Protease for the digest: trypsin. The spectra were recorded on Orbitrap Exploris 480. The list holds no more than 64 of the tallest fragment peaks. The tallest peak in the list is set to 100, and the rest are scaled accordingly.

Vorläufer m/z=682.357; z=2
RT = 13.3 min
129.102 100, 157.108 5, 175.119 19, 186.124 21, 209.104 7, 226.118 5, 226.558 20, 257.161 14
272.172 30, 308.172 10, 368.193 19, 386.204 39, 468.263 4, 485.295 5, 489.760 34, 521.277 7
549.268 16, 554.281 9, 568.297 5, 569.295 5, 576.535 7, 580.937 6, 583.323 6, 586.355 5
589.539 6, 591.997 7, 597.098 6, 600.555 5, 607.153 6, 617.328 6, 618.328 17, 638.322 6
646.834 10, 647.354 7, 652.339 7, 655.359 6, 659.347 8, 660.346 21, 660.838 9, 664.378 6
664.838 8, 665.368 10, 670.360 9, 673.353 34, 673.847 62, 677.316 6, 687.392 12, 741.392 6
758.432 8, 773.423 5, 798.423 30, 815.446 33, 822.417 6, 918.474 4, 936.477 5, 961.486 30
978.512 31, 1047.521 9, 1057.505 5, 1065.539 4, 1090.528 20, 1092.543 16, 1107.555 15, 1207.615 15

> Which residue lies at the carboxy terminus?
That is arginine (R).

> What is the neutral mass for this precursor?
The calculation (m/z − 1.00728) × 2 returns 1362.699 Da.

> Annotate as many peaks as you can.
y1 175.12
y2 272.17
y4 485.30
y6 687.39
y7 758.43
y8 815.45
y9 978.51
y9++ 489.76
y10 1107.56
y10++ 554.28
y11++ 618.33
y12++ 646.83
b3 257.16
b4 386.20
b5 549.27
b11 1092.54
y1-H2O 157.11
y4-NH3 468.26
y6-NH3 670.36
y8-NH3 798.42
y9-NH3 961.49
y10-NH3 1090.53
y12-NH3++ 638.32
b4-H2O 368.19
p-H2O++ 673.35
p-NH3++ 673.85
internal GK 186.12

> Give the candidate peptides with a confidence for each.
1) AGKEYGATTGRPR	near certain, 99%